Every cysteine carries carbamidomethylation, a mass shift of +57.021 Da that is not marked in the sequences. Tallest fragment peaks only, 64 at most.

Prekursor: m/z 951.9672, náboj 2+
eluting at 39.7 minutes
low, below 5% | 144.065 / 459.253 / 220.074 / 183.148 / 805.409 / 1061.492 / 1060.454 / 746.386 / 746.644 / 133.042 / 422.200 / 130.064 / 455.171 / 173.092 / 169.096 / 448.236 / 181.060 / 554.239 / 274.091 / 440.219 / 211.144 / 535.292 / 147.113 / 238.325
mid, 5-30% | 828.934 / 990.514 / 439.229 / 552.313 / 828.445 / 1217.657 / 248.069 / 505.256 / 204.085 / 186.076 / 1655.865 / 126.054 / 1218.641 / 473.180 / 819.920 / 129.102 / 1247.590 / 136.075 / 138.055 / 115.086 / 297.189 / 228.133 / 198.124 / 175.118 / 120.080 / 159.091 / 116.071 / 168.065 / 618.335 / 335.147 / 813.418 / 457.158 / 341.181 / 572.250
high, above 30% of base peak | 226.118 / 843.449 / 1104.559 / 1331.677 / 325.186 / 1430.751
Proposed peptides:
1. SCPQVNINFPQLGLCR - secure, 99%
Calculated mass: 1901.9240 Da; Precursor mass error: -2.2 ppm; Explained intensity: 71%; Species: Homo sapiens; Order not fixed by the main ion series: S1-C2, P3-Q4
Peak identities:
120.08	immonium F
133.04	immonium C(cam)
175.12	y1
198.12	internal PQ-28
220.07	a2
226.12	internal PQ
228.13	internal QV
248.07	b2
325.19	internal PQV
335.15	y2
439.23	internal PQVN
448.24	y3
455.17	b4-18
473.18	b4
505.26	y4
552.31	internal PQVNI
554.24	b5-18
572.25	b5
618.34	y5
746.39	y6
819.92	y14-17(2+)
828.45	y14(2+)
843.45	y7
990.51	y8
1104.56	y9
1217.66	y10
1331.68	y11
1430.75	y12
1655.87	y14

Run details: Species: Homo sapiens. The sample: material: urine; clinical group: healthy; extract: protein fraction (ultrafiltration retentate, digested); fraction: fraction 3-5; method: LC-MS/MS, Q Exactive. The spectra were recorded with HCD fragmentation.